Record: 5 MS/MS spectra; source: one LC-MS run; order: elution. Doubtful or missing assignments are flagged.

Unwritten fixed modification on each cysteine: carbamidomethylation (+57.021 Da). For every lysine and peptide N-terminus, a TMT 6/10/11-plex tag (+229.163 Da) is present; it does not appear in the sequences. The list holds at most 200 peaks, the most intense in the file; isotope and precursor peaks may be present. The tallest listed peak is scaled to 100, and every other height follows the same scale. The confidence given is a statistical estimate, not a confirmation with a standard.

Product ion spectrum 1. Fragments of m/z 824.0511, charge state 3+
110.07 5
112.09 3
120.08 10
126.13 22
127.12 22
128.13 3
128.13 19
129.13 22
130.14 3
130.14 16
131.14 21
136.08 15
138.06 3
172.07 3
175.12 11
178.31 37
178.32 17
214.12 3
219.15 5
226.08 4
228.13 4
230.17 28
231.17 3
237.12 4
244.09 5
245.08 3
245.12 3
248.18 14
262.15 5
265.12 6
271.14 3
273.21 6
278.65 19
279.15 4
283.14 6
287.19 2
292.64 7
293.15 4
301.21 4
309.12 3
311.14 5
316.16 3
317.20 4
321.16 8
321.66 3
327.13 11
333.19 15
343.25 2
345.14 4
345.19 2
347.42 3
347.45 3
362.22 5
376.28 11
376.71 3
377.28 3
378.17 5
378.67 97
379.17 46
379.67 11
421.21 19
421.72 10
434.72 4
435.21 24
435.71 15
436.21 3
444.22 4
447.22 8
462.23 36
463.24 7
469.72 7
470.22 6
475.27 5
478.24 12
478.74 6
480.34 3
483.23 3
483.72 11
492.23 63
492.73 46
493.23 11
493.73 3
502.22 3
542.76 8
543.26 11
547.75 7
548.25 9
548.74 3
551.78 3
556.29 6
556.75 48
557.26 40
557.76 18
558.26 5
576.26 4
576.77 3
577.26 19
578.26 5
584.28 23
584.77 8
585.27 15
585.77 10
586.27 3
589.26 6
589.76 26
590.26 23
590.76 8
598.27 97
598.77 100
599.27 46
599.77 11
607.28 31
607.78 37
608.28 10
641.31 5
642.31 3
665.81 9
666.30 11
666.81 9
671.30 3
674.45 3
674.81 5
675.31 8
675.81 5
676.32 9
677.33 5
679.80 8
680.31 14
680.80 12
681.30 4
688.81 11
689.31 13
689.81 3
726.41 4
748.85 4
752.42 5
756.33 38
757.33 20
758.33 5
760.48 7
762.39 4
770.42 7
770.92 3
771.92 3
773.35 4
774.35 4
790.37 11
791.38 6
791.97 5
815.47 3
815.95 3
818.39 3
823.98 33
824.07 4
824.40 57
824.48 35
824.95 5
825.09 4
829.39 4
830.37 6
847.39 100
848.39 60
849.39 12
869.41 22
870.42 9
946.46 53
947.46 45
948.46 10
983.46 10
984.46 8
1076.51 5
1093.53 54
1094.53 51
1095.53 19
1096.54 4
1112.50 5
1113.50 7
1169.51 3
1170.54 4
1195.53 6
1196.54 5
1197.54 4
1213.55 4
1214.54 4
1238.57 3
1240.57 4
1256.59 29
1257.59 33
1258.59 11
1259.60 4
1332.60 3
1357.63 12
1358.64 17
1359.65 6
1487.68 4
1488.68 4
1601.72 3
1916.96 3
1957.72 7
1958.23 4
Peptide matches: {"GCHGDLNETYFVGNVDEASR as its M+1 isotope": 0.99}
Modified residues: only the fixed ones
Ions assigned:
  110.07 imm(H)
  112.09 imm(R-NH3)
  120.08 imm(F)
  126.13 reporter
  127.12 reporter
  128.13 reporter
  128.13 reporter
  129.13 reporter
  130.14 reporter
  130.14 reporter
  131.14 reporter
  136.08 imm(Y)
  172.07 internal GN
  175.12 y1
  214.12 internal NV
  226.08 internal NE-H2O
  228.13 internal LN
  230.17 intact tag
  231.17 intact tag 13C
  237.12 internal TY-CO
  244.09 internal NE
  245.08 internal DE
  245.12 y2-NH3
  262.15 y2
  265.12 internal TY
  271.14 internal VGN
  283.14 internal YF-CO
  287.19 b1
  292.64 b3++
  293.15 b3++ 13C
  311.14 internal YF
  316.16 y3-NH3
  321.16 b4++
  321.66 b4++ 13C
  327.13 internal NET-H2O
  333.19 y3
  345.14 internal NET
  378.67 b5++
  379.17 b5++ 13C
  379.67 b5++ 13C2
  435.21 b6++
  435.71 b6++ 13C
  436.21 b6++ 13C2
  444.22 y4-H2O
  447.22 b2
  462.23 y4
  463.24 y4 13C
  483.23 b7-H2O++
  483.72 b7-NH3++
  492.23 b7++
  492.73 b7++ 13C
  493.23 b7++ 13C2
  493.73 b7++ 13C3
  547.75 b8-H2O++
  548.25 b8-H2O++ 13C
  556.29 a3
  556.75 b8++
  557.26 b8++ 13C
  557.76 b8++ 13C2
  558.26 b8++ 13C3
  577.26 y5
  578.26 y5 13C
  584.28 b3
  598.27 b9-H2O++
  598.77 b9-H2O++ 13C
  599.27 b9-H2O++ 13C2
  599.77 b9-H2O++ 13C3
  607.28 b9++
  607.78 b9++ 13C
  608.28 b9++ 13C2
  641.31 b4
  642.31 b4 13C
  676.32 y6
  677.33 y6 13C
  679.80 b10-H2O++
  680.31 b10-H2O++ 13C
  680.80 b10-H2O++ 13C2
  681.30 b10-H2O++ 13C3
  688.81 b10++
  689.31 b10++ 13C
  689.81 b10++ 13C2
  756.33 b5
  757.33 b5 13C
  758.33 b5 13C2
  773.35 y7-NH3
  774.35 y7-NH3 13C
  790.37 y7
  791.38 y7 13C
  830.37 y8-NH3
  847.39 y8
  848.39 y8 13C
  849.39 y8 13C2
  869.41 b6
  870.42 b6 13C
  946.46 y9
  947.46 y9 13C
  948.46 y9 13C2
  983.46 b7
  984.46 b7 13C
  1076.51 y10-NH3
  1093.53 y10
  1094.53 y10 13C
  1095.53 y10 13C2
  1096.54 y10 13C3
  1112.50 b8
  1113.50 b8 13C
  1195.53 b9-H2O
  1196.54 b9-H2O 13C
  1197.54 b9-H2O 13C2
  1213.55 b9
  1214.54 b9 13C
  1238.57 y11-H2O
  1256.59 y11
  1257.59 y11 13C
  1258.59 y11 13C2
  1259.60 y11 13C3
  1357.63 y12
  1358.64 y12 13C
  1359.65 y12 13C2

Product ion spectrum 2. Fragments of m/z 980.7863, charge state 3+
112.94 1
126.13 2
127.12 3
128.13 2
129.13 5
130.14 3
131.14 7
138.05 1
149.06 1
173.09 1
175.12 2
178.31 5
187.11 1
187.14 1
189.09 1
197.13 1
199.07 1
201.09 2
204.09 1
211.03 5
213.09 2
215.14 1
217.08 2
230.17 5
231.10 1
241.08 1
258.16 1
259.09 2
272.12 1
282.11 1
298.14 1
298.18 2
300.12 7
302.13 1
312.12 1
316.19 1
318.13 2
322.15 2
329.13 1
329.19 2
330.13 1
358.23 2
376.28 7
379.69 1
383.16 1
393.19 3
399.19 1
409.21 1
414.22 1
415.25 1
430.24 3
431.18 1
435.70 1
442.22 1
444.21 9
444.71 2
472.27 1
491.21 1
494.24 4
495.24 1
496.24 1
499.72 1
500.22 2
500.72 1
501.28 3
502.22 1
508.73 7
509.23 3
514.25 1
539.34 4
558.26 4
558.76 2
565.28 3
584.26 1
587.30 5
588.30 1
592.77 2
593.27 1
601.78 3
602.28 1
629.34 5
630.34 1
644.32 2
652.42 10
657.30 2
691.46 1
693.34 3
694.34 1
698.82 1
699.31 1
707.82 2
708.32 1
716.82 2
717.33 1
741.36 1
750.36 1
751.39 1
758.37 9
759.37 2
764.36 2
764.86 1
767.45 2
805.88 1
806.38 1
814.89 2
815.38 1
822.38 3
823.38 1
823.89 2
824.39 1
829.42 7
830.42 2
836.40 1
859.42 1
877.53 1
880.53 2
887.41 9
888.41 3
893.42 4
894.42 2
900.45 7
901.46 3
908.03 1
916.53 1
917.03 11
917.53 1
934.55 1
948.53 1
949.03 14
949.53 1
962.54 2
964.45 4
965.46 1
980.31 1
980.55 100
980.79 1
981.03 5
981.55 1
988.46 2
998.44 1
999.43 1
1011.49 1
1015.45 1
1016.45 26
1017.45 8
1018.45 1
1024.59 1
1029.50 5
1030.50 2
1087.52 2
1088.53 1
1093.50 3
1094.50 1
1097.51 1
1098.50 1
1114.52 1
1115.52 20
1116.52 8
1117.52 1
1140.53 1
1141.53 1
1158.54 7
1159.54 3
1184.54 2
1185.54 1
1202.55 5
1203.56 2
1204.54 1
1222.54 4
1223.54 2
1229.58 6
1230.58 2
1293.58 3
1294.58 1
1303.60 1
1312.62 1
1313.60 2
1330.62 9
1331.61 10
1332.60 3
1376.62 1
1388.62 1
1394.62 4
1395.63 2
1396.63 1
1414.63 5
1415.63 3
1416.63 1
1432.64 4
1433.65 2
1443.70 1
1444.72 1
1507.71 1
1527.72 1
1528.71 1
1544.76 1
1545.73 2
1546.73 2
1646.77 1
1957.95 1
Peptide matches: {"QGGDGNEEVSETITAEEAAEQATAM[Oxidation]R as its M+1 isotope": 0.99}
Modified residues: oxidation on M25
Ions assigned:
  126.13 reporter
  127.12 reporter
  128.13 reporter
  129.13 reporter
  130.14 reporter
  131.14 reporter
  173.09 internal TA
  175.12 y1
  187.11 internal VS
  187.14 internal TI-CO
  189.09 internal SE-CO
  197.13 internal TI-H2O
  199.07 internal SE-H2O
  201.09 internal AE
  213.09 internal ET-H2O
  215.14 internal TI
  217.08 internal SE
  230.17 intact tag
  231.10 internal ET
  241.08 internal EE-H2O
  258.16 y2-CH4SO
  259.09 internal EE
  272.12 internal EAA
  298.18 internal TIT-H2O
  300.12 internal SET-H2O
  302.13 internal TAE
  312.12 internal AEE-H2O
  316.19 internal TIT
  318.13 internal SET
  322.15 y2
  329.19 y3-CH4SO
  330.13 internal AEE
  358.23 b1
  393.19 y3
  415.25 b2
  430.24 y4-CH4SO
  431.18 internal TAEE
  472.27 b3
  494.24 y4
  495.24 y4 13C
  501.28 y5-CH4SO
  565.28 y5
  587.30 b4
  588.30 b4 13C
  629.34 y6-CH4SO
  630.34 y6-CH4SO 13C
  644.32 b5
  693.34 y6
  694.34 y6 13C
  822.38 y7
  823.38 y7 13C
  829.42 y8-CH4SO
  830.42 y8-CH4SO 13C
  859.42 a7
  887.41 b7
  888.41 b7 13C
  893.42 y8
  894.42 y8 13C
  900.45 y9-CH4SO
  901.46 y9-CH4SO 13C
  964.45 y9
  965.46 y9 13C
  988.46 a8
  998.44 b8-H2O
  999.43 b8-NH3
  1016.45 b8
  1017.45 b8 13C
  1018.45 b8 13C2
  1029.50 y10-CH4SO
  1030.50 y10-CH4SO 13C
  1087.52 a9
  1088.53 a9 13C
  1093.50 y10
  1094.50 y10 13C
  1097.51 b9-H2O
  1115.52 b9
  1116.52 b9 13C
  1117.52 b9 13C2
  1158.54 y11-CH4SO
  1159.54 y11-CH4SO 13C
  1184.54 b10-H2O
  1185.54 b10-H2O 13C
  1202.55 b10
  1203.56 b10 13C
  1222.54 y11
  1223.54 y11 13C
  1229.58 y12-CH4SO
  1230.58 y12-CH4SO 13C
  1293.58 y12
  1294.58 y12 13C
  1330.62 y13-CH4SO
  1376.62 y13-H2O
  1394.62 y13
  1395.63 y13 13C
  1396.63 y13 13C2
  1414.63 b12-H2O
  1415.63 b12-H2O 13C
  1416.63 b12-H2O 13C2
  1432.64 b12
  1433.65 b12 13C
  1443.70 y14-CH4SO
  1444.72 y14-CH4SO 13C
  1507.71 y14
  1527.72 b13-H2O
  1528.71 b13-H2O 13C
  1544.76 y15-CH4SO
  1545.73 b13
  1546.73 b13 13C
  1646.77 b14

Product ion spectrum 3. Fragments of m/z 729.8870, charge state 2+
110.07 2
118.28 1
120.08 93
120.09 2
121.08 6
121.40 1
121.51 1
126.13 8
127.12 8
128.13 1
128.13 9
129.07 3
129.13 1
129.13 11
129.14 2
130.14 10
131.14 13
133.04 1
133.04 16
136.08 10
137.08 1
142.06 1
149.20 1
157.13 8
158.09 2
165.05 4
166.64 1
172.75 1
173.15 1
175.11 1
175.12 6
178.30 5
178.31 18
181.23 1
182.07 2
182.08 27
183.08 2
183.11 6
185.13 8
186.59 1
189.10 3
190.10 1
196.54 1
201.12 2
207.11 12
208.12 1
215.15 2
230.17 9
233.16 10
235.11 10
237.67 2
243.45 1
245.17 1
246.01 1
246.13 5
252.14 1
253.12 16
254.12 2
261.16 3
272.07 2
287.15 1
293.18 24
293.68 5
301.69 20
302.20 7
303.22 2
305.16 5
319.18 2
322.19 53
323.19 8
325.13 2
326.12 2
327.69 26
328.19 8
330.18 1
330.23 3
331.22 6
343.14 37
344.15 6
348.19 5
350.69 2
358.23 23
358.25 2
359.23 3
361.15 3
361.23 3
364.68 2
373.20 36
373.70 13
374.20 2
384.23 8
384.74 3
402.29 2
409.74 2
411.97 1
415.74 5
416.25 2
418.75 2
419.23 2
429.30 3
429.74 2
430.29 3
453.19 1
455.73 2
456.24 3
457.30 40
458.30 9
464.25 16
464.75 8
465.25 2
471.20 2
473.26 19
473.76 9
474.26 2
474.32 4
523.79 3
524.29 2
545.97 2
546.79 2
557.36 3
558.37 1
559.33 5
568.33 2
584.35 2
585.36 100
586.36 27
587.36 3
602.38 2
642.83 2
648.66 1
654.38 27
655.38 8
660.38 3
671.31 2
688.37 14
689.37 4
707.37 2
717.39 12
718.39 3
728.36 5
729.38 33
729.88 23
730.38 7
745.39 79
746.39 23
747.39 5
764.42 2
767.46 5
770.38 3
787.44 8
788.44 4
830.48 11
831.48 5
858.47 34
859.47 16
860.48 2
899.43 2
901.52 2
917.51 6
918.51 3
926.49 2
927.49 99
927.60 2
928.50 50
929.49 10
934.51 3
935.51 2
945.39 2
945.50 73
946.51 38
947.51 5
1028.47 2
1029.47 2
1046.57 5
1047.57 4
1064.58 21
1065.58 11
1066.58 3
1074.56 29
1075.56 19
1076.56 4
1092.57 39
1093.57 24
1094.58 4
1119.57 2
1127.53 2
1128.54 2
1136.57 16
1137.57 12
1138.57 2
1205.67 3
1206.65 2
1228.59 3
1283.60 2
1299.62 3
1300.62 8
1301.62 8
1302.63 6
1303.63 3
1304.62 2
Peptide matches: {"TVEEVFSDFR as its M+1 isotope": 0.80}
Ions assigned:
  120.08 imm(F)
  121.08 imm(F) 13C
  126.13 reporter
  127.12 reporter
  128.13 reporter
  128.13 reporter
  129.13 reporter
  129.13 reporter
  129.14 reporter
  130.14 reporter
  131.14 reporter
  158.09 y1-NH3
  175.12 y1
  230.17 intact tag
  303.22 a1
  305.16 y2-NH3
  322.19 y2
  323.19 y2 13C
  331.22 b1
  402.29 a2
  430.29 b2
  559.33 b3
  660.38 a4
  671.31 y5
  688.37 b4
  689.37 b4 13C
  729.38 precursor++
  729.88 precursor++ 13C
  730.38 precursor++ 13C2
  770.38 y6
  787.44 b5
  788.44 b5 13C
  899.43 y7
  934.51 b6
  935.51 b6 13C
  1028.47 y8
  1029.47 y8 13C
  1127.53 y9
  1128.54 y9 13C
  1136.57 b8
  1137.57 b8 13C
  1138.57 b8 13C2

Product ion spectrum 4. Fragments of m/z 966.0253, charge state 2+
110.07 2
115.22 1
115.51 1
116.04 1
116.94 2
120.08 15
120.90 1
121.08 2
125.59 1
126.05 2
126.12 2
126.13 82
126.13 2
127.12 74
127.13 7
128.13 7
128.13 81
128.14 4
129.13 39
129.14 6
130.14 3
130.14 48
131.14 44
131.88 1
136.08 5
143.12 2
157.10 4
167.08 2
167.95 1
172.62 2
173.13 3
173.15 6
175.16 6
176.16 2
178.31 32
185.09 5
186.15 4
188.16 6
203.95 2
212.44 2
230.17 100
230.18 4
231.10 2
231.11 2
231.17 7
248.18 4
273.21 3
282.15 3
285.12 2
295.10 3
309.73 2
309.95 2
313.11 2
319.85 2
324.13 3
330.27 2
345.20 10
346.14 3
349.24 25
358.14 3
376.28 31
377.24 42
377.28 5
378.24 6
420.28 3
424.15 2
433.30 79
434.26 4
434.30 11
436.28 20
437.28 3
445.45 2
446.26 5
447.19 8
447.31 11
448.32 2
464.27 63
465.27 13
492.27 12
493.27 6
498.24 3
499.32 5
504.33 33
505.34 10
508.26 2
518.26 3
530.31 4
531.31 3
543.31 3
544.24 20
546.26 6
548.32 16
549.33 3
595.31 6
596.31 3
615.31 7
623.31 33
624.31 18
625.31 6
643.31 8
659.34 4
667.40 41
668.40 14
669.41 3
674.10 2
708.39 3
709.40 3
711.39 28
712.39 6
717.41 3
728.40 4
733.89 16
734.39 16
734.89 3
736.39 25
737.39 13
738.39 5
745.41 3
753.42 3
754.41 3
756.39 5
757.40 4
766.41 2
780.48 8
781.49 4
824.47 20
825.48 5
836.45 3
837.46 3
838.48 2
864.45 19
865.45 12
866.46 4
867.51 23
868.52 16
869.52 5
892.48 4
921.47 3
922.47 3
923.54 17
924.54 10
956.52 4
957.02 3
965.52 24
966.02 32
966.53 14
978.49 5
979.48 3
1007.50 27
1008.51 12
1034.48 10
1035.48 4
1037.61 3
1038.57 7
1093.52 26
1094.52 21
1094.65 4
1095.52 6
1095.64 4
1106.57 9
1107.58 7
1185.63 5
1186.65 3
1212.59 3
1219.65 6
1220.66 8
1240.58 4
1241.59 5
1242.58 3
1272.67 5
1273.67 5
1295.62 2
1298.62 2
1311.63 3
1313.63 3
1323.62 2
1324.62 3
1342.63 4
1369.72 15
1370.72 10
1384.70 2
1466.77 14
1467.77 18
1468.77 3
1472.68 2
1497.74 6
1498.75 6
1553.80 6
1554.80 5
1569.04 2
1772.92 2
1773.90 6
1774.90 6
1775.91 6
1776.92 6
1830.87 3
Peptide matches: {"FSPPSFDVIYDGK as its M+1 isotope": 0.99}
Modified residues: only the fixed ones
Ions assigned:
  120.08 imm(F)
  121.08 imm(F) 13C
  126.12 reporter
  126.13 reporter
  126.13 reporter
  127.12 reporter
  127.13 reporter
  128.13 reporter
  128.13 reporter
  128.14 reporter
  129.13 reporter
  129.14 reporter
  130.14 reporter
  130.14 reporter
  131.14 reporter
  136.08 imm(Y)
  157.10 internal SP-CO
  167.08 internal SP-H2O
  185.09 internal SP
  230.17 intact tag
  282.15 internal SPP
  349.24 a1
  376.28 y1
  377.24 b1
  377.28 y1 13C
  378.24 b1 13C
  433.30 y2
  434.30 y2 13C
  436.28 a2
  437.28 a2 13C
  446.26 b2-H2O
  447.19 internal PSFD
  464.27 b2
  465.27 b2 13C
  530.31 y3-H2O
  531.31 y3-H2O 13C
  543.31 b3-H2O
  544.24 internal PPSFD
  546.26 internal PSFDV
  548.32 y3
  549.33 y3 13C
  643.31 internal PPSFDV
  659.34 internal PSFDVI
  711.39 y4
  712.39 y4 13C
  733.89 y11++
  734.39 y11++ 13C
  734.89 y11++ 13C2
  745.41 b5
  824.47 y5
  825.48 y5 13C
  892.48 b6
  923.54 y6
  924.54 y6 13C
  956.52 precursor-H2O++
  957.02 precursor-H2O++ 13C
  965.52 precursor++
  966.02 precursor++ 13C
  966.53 precursor++ 13C2
  1007.50 b7
  1008.51 b7 13C
  1038.57 y7
  1106.57 b8
  1107.58 b8 13C
  1185.63 y8
  1219.65 b9
  1220.66 b9 13C
  1272.67 y9
  1273.67 y9 13C
  1369.72 y10
  1370.72 y10 13C
  1466.77 y11
  1467.77 y11 13C
  1468.77 y11 13C2
  1497.74 b11
  1498.75 b11 13C
  1553.80 y12
  1554.80 y12 13C

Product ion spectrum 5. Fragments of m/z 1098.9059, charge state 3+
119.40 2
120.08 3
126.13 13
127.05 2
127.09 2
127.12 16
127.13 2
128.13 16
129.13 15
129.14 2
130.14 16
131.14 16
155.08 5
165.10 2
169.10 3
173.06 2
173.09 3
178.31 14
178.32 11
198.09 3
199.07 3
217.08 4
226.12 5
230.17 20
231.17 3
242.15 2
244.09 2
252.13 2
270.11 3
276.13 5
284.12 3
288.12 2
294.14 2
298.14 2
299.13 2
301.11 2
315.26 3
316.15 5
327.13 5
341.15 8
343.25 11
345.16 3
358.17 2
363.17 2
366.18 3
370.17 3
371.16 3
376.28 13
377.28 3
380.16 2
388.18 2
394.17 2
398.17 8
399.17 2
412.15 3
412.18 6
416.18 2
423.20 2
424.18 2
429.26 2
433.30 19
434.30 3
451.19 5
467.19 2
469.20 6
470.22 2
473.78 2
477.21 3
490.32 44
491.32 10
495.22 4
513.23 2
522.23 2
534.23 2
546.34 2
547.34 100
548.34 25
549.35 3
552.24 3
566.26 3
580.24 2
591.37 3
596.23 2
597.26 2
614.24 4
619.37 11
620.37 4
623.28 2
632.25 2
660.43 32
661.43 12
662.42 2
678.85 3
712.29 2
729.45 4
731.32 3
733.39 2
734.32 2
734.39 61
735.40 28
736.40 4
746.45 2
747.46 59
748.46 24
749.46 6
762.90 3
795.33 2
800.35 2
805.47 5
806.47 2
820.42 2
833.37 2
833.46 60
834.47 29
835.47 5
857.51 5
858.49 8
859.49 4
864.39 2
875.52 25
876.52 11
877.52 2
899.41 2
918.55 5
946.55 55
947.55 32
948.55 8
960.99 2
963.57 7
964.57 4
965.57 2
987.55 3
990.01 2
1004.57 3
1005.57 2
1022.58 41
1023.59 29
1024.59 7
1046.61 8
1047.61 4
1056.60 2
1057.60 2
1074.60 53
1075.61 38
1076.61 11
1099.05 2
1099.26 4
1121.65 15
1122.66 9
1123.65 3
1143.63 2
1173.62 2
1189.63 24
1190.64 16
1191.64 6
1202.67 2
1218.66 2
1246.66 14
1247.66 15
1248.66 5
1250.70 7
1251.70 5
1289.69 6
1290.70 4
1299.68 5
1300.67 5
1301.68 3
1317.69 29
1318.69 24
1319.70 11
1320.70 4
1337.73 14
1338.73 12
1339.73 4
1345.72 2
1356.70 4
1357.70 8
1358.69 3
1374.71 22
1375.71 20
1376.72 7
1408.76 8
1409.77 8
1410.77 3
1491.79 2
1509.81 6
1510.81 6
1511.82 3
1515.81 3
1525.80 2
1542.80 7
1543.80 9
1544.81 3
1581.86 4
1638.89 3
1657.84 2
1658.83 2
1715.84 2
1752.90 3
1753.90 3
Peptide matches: {"LFEDVLQN[Deamidated]GAGPANGATASEVFQSLGGGK as its M+1 isotope": 0.90}
Modified residues: deamidation on N8
Ions assigned:
  120.08 imm(F)
  126.13 reporter
  127.09 internal GP-CO
  127.12 reporter
  127.13 reporter
  128.13 reporter
  129.13 reporter
  129.14 reporter
  130.14 reporter
  131.14 reporter
  155.08 internal GP
  169.10 internal PA
  173.06 internal N[Deamidated]G
  173.09 internal AT
  199.07 internal SE-H2O
  217.08 internal SE
  226.12 internal AGP
  230.17 intact tag
  231.17 intact tag 13C
  242.15 internal LQ
  244.09 internal QN[Deamidated]
  270.11 internal ASE-H2O
  276.13 internal FQ
  288.12 internal ASE
  298.14 internal SEV-H2O
  301.11 internal QN[Deamidated]G
  315.26 a1
  316.15 internal SEV
  343.25 b1
  345.16 internal FQS-H2O
  363.17 internal FQS
  376.28 y1
  377.28 y1 13C
  429.26 y7-H2O++
  433.30 y2
  434.30 y2 13C
  490.32 b2
  491.32 b2 13C
  547.34 y4
  548.34 y4 13C
  549.35 y4 13C2
  591.37 a3
  619.37 b3
  620.37 b3 13C
  660.43 y5
  661.43 y5 13C
  729.45 y6-H2O
  734.39 b4
  735.40 b4 13C
  736.40 b4 13C2
  747.46 y6
  748.46 y6 13C
  749.46 y6 13C2
  805.47 a5
  806.47 a5 13C
  833.46 b5
  834.47 b5 13C
  835.47 b5 13C2
  857.51 y7-H2O
  858.49 y7-NH3
  859.49 y7-NH3 13C
  875.52 y7
  876.52 y7 13C
  877.52 y7 13C2
  918.55 a6
  946.55 b6
  947.55 b6 13C
  948.55 b6 13C2
  1004.57 y8-H2O
  1005.57 y8-H2O 13C
  1022.58 y8
  1023.59 y8 13C
  1024.59 y8 13C2
  1046.61 a7
  1047.61 a7 13C
  1056.60 b7-H2O
  1057.60 b7-H2O 13C
  1074.60 b7
  1075.61 b7 13C
  1076.61 b7 13C2
  1121.65 y9
  1122.66 y9 13C
  1123.65 y9 13C2
  1189.63 b8
  1190.64 b8 13C
  1191.64 b8 13C2
  1218.66 a9
  1246.66 b9
  1247.66 b9 13C
  1248.66 b9 13C2
  1250.70 y10
  1251.70 y10 13C
  1289.69 a10
  1290.70 a10 13C
  1299.68 b10-H2O
  1300.67 b10-NH3
  1301.68 b10-NH3 13C
  1317.69 b10
  1318.69 b10 13C
  1319.70 b10 13C2
  1320.70 b10 13C3
  1337.73 y11
  1338.73 y11 13C
  1339.73 y11 13C2
  1356.70 b11-H2O
  1357.70 b11-H2O 13C
  1358.69 b11-H2O 13C2
  1374.71 b11
  1375.71 b11 13C
  1376.72 b11 13C2
  1408.76 y12
  1409.77 y12 13C
  1410.77 y12 13C2
  1491.79 y13-H2O
  1509.81 y13
  1510.81 y13 13C
  1511.82 y13 13C2
  1542.80 b13
  1543.80 b13 13C
  1544.81 b13 13C2

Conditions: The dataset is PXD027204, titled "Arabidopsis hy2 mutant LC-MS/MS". Sample from Arabidopsis thaliana. Recorded for this sample: strain: Col-4; material: seedlings; genotype: wild type; medium: half-strength Murashige and Skoog, 1% sucrose, agar; fraction: 5. Peptides were generated by digestion with trypsin. The mass spectrometer used was Orbitrap Fusion Lumos, with HCD as the fragmentation method.